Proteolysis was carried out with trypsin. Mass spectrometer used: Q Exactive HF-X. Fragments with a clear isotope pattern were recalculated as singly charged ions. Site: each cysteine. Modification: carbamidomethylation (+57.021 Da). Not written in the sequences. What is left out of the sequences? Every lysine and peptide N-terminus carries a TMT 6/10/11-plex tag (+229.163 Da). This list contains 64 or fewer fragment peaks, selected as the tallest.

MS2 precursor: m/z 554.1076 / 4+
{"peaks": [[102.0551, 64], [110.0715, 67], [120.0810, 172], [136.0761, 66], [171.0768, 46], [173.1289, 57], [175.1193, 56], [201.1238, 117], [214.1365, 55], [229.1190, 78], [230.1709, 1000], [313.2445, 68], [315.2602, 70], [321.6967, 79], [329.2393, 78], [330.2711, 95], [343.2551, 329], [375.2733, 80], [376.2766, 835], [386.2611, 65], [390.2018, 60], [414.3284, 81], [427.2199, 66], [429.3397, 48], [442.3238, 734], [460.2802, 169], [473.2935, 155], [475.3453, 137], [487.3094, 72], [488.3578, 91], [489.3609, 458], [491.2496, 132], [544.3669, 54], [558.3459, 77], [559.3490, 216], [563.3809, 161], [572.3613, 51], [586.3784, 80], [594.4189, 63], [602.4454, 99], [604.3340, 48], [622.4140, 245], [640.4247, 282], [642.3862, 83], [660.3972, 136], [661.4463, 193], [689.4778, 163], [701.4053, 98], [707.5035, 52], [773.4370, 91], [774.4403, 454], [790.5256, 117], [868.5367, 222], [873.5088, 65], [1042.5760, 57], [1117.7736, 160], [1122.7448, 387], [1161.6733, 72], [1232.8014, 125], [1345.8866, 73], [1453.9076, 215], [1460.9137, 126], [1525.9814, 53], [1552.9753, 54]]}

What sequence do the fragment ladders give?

A precursor at m/z 554.1076 with charge 4+ means a neutral mass of 2212.401 Da.

Here is the y series, read from the C-terminus and starting from water plus a proton (19.018):
y1 376.2766: +357.2588 = K(+229.16)
y2 475.3453: +99.0687 = V
y4 661.4463: +186.1010 = a gap consistent with S + V
y6 1117.7736: +456.3273 = a gap consistent with K(+229.16) + V
y7 1232.8014: +115.0278 = D
y8 1345.8866: +113.0852 = L/I
y9 1460.9137: +115.0271 = D
Delta (MH+ - last y): 752.49 = an unassigned stretch

The b ladder begins at 1.007 (a proton) and is read from the N-terminus:
b1 343.2551: +342.2478 = L/I with the terminal +229.16
b2 442.3238: +99.0687 = V
b4 640.4247: +198.1009 = a gap consistent with P + T
b6 868.5367: +228.1120 = a gap consistent with D + L/I, or E + V, or M + P
b 1453.9076: +585.3709 = an unassigned stretch
b 1552.9753: +99.0677 = V

Across the two ladders, b 640.4247 to the complement of y 1460.9137: 113.08 = L/I
Across the two ladders, b 1453.9076 to the complement of y 1117.7736: 357.27 = K(+229.16)

Sequence with mass gaps: LV[198.1009 Da]LDLDKV[186.1010 Da]VK. L is written for L/I.

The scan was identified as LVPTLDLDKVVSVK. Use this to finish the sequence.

The gap of 198.1009 is PT, calculated 198.100.
The gap of 186.1010 is VS, calculated 186.100.
The whole peptide comes to 2212.401 Da, against 2212.401 measured.

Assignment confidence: 0.99
Ion assignments:
tag ion	230.1709
y1	376.2766
b2	442.3238
b1	343.2551
b4	640.4247
b4-H2O	622.4140
b6	868.5367
b9	1453.9076
y4	661.4463
y6	1117.7736
y2	475.3453
y9	1460.9137
y7	1232.8014
int. DLDK	701.4053
a2	414.3284
int. LDK	586.3784
y8	1345.8866
a1	315.2602
int. PTLD	427.2199
y3-H2O	544.3669
b10	1552.9753
int. DKV	572.3613